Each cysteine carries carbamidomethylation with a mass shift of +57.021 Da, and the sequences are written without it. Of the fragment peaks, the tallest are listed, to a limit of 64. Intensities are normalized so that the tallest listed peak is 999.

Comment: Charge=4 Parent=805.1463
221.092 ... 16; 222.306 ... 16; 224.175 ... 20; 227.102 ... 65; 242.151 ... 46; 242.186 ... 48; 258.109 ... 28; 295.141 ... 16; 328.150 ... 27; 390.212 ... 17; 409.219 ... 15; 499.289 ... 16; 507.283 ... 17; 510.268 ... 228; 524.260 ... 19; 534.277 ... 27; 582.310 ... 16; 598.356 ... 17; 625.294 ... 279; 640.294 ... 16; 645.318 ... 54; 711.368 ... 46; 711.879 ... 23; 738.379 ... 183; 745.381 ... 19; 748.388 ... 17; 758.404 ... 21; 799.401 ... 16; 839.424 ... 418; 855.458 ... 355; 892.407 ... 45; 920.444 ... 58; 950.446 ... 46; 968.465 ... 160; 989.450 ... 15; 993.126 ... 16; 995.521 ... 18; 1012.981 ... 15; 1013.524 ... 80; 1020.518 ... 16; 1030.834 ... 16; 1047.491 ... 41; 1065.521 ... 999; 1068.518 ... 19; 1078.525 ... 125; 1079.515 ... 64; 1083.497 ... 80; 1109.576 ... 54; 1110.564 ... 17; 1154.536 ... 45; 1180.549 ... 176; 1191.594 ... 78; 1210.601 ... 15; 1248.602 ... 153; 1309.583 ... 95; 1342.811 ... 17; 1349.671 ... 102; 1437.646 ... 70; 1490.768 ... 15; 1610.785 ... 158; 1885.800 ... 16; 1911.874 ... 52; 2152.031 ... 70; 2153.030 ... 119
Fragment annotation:
409.219: y3+
510.268: y4+
625.294: y5+
738.379: y6+
839.424: y7+
968.465: y8+
1065.521: y9+
1180.549: y10+
1309.583: y11+
1437.646: y13+
242.186: b2+
499.289: b4+
598.356: b5+
745.381: b13++
2153.030: b19+
950.446: y8-H2O+
524.260: y9-H2O++
224.175: b2-H2O+
1068.518: b19-NH3++
221.092: int YG
227.102: int PE
242.151: int IQ
258.109: int QE
328.150: int PET
Candidates, best first:
1. KIQEVTGTRPYTDKYGAEDPETIDTAYR (99%)
Molecular formula: C140H217N37O50
Intensity explained: 61%
Backbone bonds with an ion: 14 of 27
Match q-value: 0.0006
Protein match: Alanine--tRNA ligase (ALA1, A0A2J8DPF8)
Position in protein: 271-298
Residues whose order the peaks leave open: K1-I2, Q3-E4, T6-D13, K14-Y15, G16-A17, A26-R28

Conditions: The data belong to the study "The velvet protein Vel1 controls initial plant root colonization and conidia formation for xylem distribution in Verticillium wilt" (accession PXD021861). The origin of the sample is Verticillium dahliae JR2. Sample details: strain: JR2; material: mycelium; medium: potato dextrose medium; time: 72 h growth; extract: GFP-Trap affinity pull-down. The protein sample was treated with trypsin for digestion. Tandem mass spectra were obtained on Q Exactive HF. Processing: isotope clusters collapsed and converted to charge 1; other peaks left as measured.